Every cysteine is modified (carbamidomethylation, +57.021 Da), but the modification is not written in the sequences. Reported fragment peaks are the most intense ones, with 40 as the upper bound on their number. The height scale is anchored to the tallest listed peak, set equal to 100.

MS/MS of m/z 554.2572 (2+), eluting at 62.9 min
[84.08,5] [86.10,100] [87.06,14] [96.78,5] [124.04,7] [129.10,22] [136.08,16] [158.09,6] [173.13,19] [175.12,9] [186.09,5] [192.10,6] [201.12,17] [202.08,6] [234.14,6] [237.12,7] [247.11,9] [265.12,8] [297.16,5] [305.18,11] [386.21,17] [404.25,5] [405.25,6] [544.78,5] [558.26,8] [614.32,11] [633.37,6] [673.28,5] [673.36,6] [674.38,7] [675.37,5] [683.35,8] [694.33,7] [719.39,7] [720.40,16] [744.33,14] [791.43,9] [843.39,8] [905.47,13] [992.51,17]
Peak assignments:
ion	m/z
imm. Y	136.08
y1-NH3	158.09
y1	175.12
a2	237.12
b2-H2O	247.11
b2	265.12
y4	386.21
y6	558.26
y7	673.28
y8	744.33
y9	843.39
Rank 1: YTVADGN(deam)GPGR (0.98)
Modifications: deamidation on N7
Bond coverage: 6 of 10
Precursor neutral mass: 1106.500 Da

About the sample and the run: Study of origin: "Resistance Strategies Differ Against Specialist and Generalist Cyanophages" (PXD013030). Recorded for this sample: organism: Synechococcus; treatment: cyanophage infection. Proteolysis: trypsin. Fragmentation was carried out by HCD, with Q Exactive as the instrument.